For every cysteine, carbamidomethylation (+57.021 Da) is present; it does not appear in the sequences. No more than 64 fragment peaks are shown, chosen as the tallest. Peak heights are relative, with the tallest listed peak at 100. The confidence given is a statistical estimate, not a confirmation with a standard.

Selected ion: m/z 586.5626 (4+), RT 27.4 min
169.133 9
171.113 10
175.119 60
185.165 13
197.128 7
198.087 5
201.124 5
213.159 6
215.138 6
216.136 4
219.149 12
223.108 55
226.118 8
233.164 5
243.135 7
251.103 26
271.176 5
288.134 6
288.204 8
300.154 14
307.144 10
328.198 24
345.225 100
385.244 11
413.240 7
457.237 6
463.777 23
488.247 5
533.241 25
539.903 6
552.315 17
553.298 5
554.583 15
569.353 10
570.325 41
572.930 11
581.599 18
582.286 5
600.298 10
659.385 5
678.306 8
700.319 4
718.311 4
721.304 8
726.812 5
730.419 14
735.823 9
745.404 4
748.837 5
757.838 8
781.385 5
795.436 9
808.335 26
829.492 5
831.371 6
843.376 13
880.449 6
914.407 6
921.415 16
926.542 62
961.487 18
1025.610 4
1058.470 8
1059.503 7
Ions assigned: y1 (175.119) | y8^2 (463.777) | b6-18 (582.286) | b6 (600.298) | y5 (659.385) | y6 (730.419) | y7 (829.492) | y8 (926.542) | y9 (1025.610)
Leading candidate: ASKPDTPQTSGTFVPVANELKR
Chance of being right: 90%
Alternatives: none
PTMs: none
Molecular formula: C102H167N29O34
Calculated monoisotopic mass: 2342.2230 Da
Protein: Unconventional myosin-Id (MYO1D, O94832)
Taxon: Homo sapiens
Precursor neutral mass: 2342.221 Da
Termini: one end was not made by the enzyme
Residues the ladder does not order: A1-T6, P7-F13, N18-K21

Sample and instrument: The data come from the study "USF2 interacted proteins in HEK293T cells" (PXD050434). Source species: Homo sapiens. Sample conditions: strain: HEK293T; material: cells; genotype: overexpression of GFP-USF2; treatment: GFP-Trap pull-down (bait GFP-USF2); extract: GFP-Trap eluate. Digestion enzyme: trypsin. Fragmentation: HCD; instrument: Orbitrap Exploris 240.